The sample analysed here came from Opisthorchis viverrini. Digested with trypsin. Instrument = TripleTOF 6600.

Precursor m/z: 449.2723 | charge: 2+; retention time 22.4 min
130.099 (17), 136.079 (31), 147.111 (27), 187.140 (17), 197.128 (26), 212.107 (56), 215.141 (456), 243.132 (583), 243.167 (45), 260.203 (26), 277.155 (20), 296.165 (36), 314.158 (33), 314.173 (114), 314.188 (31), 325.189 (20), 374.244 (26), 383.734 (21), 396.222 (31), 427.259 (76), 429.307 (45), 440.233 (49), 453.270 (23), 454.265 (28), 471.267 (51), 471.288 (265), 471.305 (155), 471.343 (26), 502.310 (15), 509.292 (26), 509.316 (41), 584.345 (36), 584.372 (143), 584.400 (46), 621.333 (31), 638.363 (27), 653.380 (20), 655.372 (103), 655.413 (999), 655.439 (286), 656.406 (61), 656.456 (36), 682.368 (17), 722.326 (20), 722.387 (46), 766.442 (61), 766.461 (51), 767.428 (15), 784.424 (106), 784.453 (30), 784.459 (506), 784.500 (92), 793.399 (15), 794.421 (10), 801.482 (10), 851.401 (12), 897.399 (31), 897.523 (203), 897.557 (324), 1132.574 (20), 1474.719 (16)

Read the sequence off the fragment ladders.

The precursor sits at m/z 449.2723 with charge 2+, so the neutral mass is 896.530 Da.

The y ions, taken from the C-terminus, build up from water plus a proton (19.018):
y1 147.111: +128.093 = K
y3 374.244: +227.133 = a gap (could be A + R, or L/I + N, or Q + V, in either order)
y4 471.288: +97.044 = P
y5 584.372: +113.084 = L/I
y6 655.413: +71.041 = A
y7 784.459: +129.046 = E
How far from the last y ion to MH+? 113.08 = L/I

The b-ion series, read from the N-terminus, with a start of 1.007 (one proton):
b2 243.132: +242.125 = a gap (could be E + L/I, or K + N, in either order)
b3 314.173: +71.041 = A
b4 427.259: +113.086 = L/I
b6 638.363: +211.104 = a gap (could be N + P, in either order)
Delta mass, final b ion to full peptide (MH+ minus water): 241.16 = a gap (could be K + L/I, in either order)

Joining the ladders at b 638.363 and y 374.244: 114.06 = N
Joining the ladders at b 638.363 and y 147.111: 113.07 = L/I

The peptide that matches is IEALPNIK, with a calculated mass of 896.533 Da. The steps do not tell L from I, so the letters chosen there are not shown by the ladders.

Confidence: 99%
Annotated peaks:
147.111: y1
374.244: y3
471.288: y4
584.372: y5
655.413: y6
784.459: y7
243.132: b2
314.173: b3
427.259: b4
638.363: b6
243.167: y2-17
454.265: y4-17
766.442: y7-18
767.428: y7-17
383.734: y7-18^2
296.165: b3-18
621.333: b6-17
215.141: a2
325.189: internal-LPN
396.222: internal-ALPN